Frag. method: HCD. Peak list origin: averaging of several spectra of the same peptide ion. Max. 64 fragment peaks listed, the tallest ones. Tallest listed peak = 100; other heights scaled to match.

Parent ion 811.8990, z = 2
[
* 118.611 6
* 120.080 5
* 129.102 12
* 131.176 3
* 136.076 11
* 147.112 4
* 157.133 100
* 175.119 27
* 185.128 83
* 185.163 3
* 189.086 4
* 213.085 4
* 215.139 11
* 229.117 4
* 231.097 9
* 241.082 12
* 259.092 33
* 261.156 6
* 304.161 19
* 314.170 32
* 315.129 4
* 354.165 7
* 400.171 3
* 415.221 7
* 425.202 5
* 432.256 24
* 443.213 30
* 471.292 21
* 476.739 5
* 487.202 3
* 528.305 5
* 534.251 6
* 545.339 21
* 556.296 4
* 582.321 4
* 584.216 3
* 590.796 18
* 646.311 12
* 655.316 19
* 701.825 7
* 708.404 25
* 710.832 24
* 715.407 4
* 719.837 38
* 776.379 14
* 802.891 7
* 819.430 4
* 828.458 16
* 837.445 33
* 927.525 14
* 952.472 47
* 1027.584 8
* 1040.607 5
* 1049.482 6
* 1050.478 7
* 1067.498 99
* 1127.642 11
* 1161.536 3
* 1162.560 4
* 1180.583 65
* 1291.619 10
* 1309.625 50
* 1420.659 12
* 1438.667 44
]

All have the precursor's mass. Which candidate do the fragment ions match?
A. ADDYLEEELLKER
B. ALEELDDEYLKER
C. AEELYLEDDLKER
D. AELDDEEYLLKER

The answer is ALEELDDEYLKER, option B. b and y ions that find a matching peak: 5 for A, 21 for B, 8 for C and 8 for D.

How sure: firm, 99%
Annotation:
| m/z | ion |
|---|---|
| 136.076 | imm(Y) |
| 157.133 | a2 |
| 175.119 | y1 |
| 185.128 | b2 |
| 229.117 | int. LD |
| 231.097 | int. EE-CO |
| 241.082 | int. EE-H2O |
| 259.092 | int. EE |
| 304.161 | y2 |
| 314.170 | b3 |
| 415.221 | a4 |
| 425.202 | b4-H2O |
| 432.256 | y3 |
| 443.213 | b4 |
| 476.739 | y7++ |
| 487.202 | int. EELD |
| 528.305 | a5 |
| 534.251 | y8++ |
| 545.339 | y4 |
| 556.296 | b5 |
| 590.796 | y9++ |
| 646.311 | y10-H2O++ |
| 655.316 | y10++ |
| 708.404 | y5 |
| 710.832 | y11-H2O++ |
| 719.837 | y11++ |
| 776.379 | y12++ |
| 802.891 | parent-H2O++ |
| 819.430 | y6-H2O |
| 837.445 | y6 |
| 952.472 | y7 |
| 1049.482 | y8-H2O |
| 1050.478 | y8-NH3 |
| 1067.498 | y8 |
| 1180.583 | y9 |
| 1291.619 | y10-H2O |
| 1309.625 | y10 |
| 1420.659 | y11-H2O |
| 1438.667 | y11 |